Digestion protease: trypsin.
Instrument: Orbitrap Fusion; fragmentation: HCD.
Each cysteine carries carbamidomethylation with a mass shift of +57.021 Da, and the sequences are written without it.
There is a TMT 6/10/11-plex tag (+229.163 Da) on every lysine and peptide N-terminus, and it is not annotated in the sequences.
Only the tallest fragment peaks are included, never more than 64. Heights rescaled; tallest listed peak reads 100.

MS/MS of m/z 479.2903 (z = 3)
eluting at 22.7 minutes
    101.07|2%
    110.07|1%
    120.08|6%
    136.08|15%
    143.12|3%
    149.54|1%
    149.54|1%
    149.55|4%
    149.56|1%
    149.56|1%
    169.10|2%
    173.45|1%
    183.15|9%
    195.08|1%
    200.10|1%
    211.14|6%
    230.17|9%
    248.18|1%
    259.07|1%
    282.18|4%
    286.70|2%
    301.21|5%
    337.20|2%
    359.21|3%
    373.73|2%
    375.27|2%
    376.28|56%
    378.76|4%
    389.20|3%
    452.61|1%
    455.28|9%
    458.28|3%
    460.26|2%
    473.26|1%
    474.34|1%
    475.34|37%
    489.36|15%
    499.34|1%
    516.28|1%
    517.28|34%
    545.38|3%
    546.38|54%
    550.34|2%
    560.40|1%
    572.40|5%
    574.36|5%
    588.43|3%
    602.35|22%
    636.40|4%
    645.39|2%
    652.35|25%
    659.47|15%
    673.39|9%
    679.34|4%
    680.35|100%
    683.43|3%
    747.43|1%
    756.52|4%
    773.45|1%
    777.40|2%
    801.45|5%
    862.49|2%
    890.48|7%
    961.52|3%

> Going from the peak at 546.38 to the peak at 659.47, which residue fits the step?
That is a gap of 113.09, so it matches leucine or isoleucine (L/I) (residue mass 113.08).

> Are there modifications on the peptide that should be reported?
No, none to report.

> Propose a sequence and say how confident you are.
ETGYPLAVK
ID confidence: almost certain
Could also be: n/a

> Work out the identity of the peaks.
680.35 is b4; 376.28 is y1; 546.38 is y3; 475.34 is y2; 517.28 is b3; 652.35 is a4; 136.08 is immonium Y; 659.47 is y4; 183.15 is internal PL-CO; 230.17 is tag ion; 890.48 is b6; 211.14 is internal PL; 282.18 is internal PLA; 756.52 is y5; 378.76 is y5²⁺; 961.52 is b7; 359.21 is b1; 460.26 is b2; 777.40 is b5; 862.49 is a6

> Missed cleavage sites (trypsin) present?
No.